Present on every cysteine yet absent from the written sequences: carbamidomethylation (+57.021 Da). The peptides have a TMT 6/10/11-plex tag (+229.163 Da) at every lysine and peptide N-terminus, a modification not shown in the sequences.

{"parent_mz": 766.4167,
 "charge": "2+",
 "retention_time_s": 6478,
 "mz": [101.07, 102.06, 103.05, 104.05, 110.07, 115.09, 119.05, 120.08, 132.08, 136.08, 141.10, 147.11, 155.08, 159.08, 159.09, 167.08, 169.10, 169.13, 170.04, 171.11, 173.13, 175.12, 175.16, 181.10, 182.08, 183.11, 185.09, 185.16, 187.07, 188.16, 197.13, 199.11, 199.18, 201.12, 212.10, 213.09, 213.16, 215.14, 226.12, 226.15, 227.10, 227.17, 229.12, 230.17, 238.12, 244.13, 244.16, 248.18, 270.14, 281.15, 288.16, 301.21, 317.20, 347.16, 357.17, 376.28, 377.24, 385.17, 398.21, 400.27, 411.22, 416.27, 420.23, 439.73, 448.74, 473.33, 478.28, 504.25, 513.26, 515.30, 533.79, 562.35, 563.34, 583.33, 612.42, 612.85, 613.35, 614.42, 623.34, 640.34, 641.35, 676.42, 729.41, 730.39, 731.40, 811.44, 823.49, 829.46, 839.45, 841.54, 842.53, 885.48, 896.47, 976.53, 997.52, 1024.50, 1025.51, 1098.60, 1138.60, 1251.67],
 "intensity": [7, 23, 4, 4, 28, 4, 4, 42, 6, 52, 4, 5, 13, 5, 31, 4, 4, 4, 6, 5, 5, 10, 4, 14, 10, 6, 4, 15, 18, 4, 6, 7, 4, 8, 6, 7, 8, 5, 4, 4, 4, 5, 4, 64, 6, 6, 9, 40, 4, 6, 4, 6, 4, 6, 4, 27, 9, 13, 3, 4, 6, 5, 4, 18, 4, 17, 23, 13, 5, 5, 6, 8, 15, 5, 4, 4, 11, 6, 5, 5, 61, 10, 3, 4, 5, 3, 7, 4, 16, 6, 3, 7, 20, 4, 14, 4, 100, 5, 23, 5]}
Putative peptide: FTYPTGEILVY
Conf.: near certain
Runners-up: -
Modified residues: only the fixed ones
Chemical formula: C72[13C]4H111N12[15N]O20
Protein: Conglutinin (CGN1, P23805)
Protein positions: 318-328
Species: Bos taurus
Neutral mass: 1530.819 Da
Peptide ends: one end was not made by the enzyme
Interpreted peaks: 102.06 -> Imm-E, 120.08 -> Imm-F, 136.08 -> Imm-Y, 182.08 -> y1, 230.17 -> intact tag, 281.15 -> y2, 377.24 -> b1, 385.17 -> int(PTGE), 478.28 -> b2, 613.35 -> a3, 623.34 -> b3-H2O, 641.35 -> b3, 839.45 -> b5, 896.47 -> b6, 997.52 -> a7, 1025.51 -> b7, 1138.60 -> b8, 1251.67 -> b9

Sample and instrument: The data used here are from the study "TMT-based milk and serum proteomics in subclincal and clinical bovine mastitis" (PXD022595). Origin (species): Bos taurus. Recorded for this sample: material: serum. The sample was digested using trypsin. Instrument of acquisition: Q Exactive.